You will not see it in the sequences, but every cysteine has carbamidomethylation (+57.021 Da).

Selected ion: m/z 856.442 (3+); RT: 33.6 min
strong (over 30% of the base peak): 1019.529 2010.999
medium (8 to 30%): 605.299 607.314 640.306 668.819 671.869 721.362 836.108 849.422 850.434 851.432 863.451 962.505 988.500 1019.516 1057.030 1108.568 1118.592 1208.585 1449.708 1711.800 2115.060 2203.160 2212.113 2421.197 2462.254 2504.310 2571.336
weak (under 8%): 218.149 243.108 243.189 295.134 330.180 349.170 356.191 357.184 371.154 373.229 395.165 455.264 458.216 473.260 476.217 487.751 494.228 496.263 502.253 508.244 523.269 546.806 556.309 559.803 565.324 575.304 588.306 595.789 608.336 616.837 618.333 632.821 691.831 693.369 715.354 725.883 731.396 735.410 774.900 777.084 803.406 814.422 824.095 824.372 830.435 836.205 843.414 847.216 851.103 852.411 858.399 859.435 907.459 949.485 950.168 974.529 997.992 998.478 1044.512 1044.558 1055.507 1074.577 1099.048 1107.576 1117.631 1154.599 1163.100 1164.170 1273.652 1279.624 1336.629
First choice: NQIVHEGAIGVLGATDEQKLEM(+15.99)AK (confidence 99%)
Mods: oxidation on M22; Cleavages seen: 19 of 23; Protein match: Membrane protein insertase YidC (yidC, B8H1E8); Residues: 221-244; Taxon: Caulobacter vibrioides; Order not shown by the fragments: N1-Q2, G7-A8, T15-E17
Labelled peaks: 218.15 is y2 | 243.11 is b2 | 356.19 is b3 | 395.17 is internal-HEGA | 455.26 is b4 | 476.22 is y4-H2O | 487.75 is y8-H2O^2+ | 494.23 is y4 | 559.80 is b11^2+ | 575.30 is b5-NH3 | 595.79 is y10-H2O^2+ | 607.31 is y5 | 640.31 is y11^2+ | 668.82 is y12^2+ | 671.87 is b14-NH3^2+ | 693.37 is a6 | 721.36 is b6 | 735.41 is y6 | 774.90 is y14^2+ | 803.41 is y15^2+ | 849.42 is b8 | 850.43 is p-H2O^3+ | 851.43 is y16-NH3^2+ | 863.45 is y7 | 962.51 is b9 | 988.50 is y19^2+ | 1019.53 is b10 | 1057.03 is y20^2+ | 1118.59 is b11 | 1154.60 is y22-NH3^2+ | 1163.10 is y22^2+ | 1208.59 is y10 | 1279.62 is y11 | 1336.63 is y12 | 1449.71 is y13 | 2203.16 is b21 | 2212.11 is y21 | 2421.20 is b23

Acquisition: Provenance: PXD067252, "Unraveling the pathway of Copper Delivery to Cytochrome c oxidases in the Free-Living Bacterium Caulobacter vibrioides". Taxonomy: Caulobacter vibrioides NA1000. Sample conditions: strain: NA1000; material: whole cells. The protease here was trypsin. Analysis was carried out on timsTOF Pro.